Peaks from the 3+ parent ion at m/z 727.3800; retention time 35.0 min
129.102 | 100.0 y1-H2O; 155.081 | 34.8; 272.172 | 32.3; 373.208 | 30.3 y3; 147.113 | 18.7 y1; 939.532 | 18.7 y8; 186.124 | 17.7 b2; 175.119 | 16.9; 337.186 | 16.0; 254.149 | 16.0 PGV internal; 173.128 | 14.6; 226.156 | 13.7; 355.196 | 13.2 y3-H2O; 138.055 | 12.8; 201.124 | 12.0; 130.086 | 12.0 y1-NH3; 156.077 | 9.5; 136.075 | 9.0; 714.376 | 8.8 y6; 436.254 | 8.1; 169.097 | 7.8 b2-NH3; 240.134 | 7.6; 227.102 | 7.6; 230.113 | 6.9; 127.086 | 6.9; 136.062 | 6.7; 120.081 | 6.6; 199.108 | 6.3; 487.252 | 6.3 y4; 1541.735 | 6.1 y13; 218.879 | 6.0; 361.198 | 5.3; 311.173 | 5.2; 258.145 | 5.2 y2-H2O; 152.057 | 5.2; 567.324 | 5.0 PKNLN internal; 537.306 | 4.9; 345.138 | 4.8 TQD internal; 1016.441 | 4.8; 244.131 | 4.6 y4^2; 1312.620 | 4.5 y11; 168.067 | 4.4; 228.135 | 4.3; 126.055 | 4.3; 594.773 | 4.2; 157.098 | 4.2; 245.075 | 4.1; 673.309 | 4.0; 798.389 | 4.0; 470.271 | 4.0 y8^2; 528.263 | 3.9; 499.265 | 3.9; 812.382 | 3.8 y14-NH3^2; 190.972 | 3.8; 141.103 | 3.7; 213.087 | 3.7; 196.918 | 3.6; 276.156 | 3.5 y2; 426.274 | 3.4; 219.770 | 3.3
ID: GKPGVTVTQDEEPKNLNPEK
Conf.: probable, 90%
Next best: n/a
Monoisotopic mass: 2179.1121 Da | Explained intensity: 47% | Bond coverage: 9 of 19 | Observed mass: 2179.118 Da | Residues whose order the peaks leave open: G1-K2, P3-V7, T8-Q9, D10-E12, P13-K14, N15-L16

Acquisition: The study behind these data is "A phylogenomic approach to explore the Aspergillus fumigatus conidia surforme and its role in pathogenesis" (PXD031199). Experimental condition: material: conidial surface peptides (trypsin shaving); medium: potato dextrose agar. Protein cleavage by trypsin. The peptides were measured on Q Exactive HF.